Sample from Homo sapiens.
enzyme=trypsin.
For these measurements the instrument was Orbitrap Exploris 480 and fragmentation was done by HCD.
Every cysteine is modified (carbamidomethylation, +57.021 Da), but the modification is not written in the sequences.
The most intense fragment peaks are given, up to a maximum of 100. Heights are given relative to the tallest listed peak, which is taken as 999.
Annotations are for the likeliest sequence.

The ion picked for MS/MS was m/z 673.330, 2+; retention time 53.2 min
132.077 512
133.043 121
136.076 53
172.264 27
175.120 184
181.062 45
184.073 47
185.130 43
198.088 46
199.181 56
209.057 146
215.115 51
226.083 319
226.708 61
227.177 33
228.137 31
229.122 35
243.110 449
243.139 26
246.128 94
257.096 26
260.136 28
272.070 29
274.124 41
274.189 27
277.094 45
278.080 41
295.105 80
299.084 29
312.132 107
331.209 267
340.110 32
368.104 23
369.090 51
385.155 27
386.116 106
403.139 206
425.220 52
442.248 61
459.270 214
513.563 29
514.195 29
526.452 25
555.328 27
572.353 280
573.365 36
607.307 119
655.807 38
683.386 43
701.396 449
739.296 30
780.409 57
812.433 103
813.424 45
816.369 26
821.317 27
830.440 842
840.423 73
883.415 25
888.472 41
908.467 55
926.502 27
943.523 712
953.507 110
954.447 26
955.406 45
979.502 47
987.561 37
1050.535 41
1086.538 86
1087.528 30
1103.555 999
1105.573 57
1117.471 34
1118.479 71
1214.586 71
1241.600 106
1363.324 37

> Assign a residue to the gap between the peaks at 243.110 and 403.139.
Gap of 160.029 observed, consistent with residue mass 160.031 for cysteine (C) with carbamidomethylation.

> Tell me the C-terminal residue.
It is arginine (R).

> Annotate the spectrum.
* 175.120 = y1 +R
* 274.189 = y2 +V
* 331.209 = y3 +G
* 459.270 = y4 +Q
* 572.353 = y5 +L
* 701.396 = y6 +E
* 830.440 = y7 +E
* 943.523 = y8 +L
* 1103.555 = y9 +C
* 243.110 = b2 +NQ
* 403.139 = b3 +C
* 555.328 = y5-NH3
* 683.386 = y6-H2O
* 812.433 = y7-H2O
* 926.502 = y8-NH3
* 1086.538 = y9-NH3
* 1214.586 = y10-NH3
* 607.307 = y10-H2O++
* 226.083 = b2-NH3
* 386.116 = b3-NH3
* 215.115 = a2
* 246.128 = internal-CL-CO
* 274.124 = internal-CL
* 133.043 = immonium C(cam)

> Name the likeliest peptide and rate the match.
NQCLEELQGVR 99%

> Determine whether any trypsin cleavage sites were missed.
None were missed.

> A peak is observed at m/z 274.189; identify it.
The peak at m/z 274.189 belongs to y2, i.e. the last 2 residues (VR), charge 1+.

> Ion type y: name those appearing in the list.
y1, y2, y3, y4, y5, y6, y7, y8 and y9.